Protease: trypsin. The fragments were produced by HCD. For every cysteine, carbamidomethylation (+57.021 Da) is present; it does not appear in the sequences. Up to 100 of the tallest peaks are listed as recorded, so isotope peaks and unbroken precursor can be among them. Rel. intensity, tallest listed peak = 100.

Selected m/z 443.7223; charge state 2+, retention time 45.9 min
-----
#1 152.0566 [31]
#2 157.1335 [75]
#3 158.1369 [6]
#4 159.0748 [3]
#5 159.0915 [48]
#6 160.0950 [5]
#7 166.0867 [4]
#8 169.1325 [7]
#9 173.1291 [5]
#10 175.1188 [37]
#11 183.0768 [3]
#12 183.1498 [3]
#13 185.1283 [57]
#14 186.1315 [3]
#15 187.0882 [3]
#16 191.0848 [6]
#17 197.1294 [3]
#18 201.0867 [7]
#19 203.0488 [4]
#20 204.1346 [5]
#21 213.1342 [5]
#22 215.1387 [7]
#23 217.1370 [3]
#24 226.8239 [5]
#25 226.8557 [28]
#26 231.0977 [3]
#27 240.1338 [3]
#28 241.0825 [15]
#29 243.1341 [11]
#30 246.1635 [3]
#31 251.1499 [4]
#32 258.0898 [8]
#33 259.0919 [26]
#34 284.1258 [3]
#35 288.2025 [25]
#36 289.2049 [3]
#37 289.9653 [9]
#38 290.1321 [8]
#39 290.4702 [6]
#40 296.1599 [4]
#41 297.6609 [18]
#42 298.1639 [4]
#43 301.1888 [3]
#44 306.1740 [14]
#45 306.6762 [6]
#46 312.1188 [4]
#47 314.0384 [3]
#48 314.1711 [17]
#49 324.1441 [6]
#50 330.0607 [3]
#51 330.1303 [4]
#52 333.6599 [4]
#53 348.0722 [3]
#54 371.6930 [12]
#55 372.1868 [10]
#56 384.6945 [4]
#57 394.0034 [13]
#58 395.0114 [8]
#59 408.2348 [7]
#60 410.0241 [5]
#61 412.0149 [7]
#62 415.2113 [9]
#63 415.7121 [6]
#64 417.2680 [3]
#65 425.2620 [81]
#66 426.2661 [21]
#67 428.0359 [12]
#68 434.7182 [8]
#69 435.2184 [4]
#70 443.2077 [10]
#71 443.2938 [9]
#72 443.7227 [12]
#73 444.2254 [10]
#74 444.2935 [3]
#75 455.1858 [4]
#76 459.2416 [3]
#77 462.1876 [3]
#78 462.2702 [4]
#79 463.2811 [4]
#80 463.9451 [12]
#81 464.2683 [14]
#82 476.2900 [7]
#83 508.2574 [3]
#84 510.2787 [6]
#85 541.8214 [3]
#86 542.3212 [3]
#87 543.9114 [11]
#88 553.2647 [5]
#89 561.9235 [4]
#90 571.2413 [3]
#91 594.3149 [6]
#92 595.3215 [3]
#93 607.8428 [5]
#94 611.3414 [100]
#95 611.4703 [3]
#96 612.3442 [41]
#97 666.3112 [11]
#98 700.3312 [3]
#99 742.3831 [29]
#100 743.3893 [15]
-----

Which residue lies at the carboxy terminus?
Residue: arginine (R).

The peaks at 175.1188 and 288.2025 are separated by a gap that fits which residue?
Between the peaks lies a gap of 113.0837, matching leucine or isoleucine (L/I), for which the residue mass is 113.0841.

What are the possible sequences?
GSMWHIR (99%)

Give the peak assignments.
{"159.0915": "imm W", "160.0950": "imm W iso1", "175.1188": "y1", "251.1499": "int(HI)", "258.0898": "b3-H2O", "288.2025": "y2", "289.2049": "y2 iso1", "297.6609": "y4-NH3++", "298.1639": "y4-NH3++ iso1", "306.1740": "y4++", "306.6762": "y4++ iso1", "324.1441": "int(WH)", "371.6930": "y5++", "408.2348": "y3-NH3", "415.2113": "y6++", "415.7121": "y6++ iso1", "425.2620": "y3", "426.2661": "y3 iso1", "434.7182": "parent-H2O++", "435.2184": "parent-H2O++ iso1", "443.7227": "parent++", "444.2254": "parent++ iso1", "455.1858": "int(MWH)", "594.3149": "y4-NH3", "595.3215": "y4-NH3 iso1", "611.3414": "y4", "612.3442": "y4 iso1", "742.3831": "y5", "743.3893": "y5 iso1"}

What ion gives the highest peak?
m/z 611.3414 is identified as y4, representing the last 4 residues (WHIR), charge 1+.

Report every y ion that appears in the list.
y1, y2, y3, y4, y5 and y6.

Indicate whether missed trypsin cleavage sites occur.
No missed sites.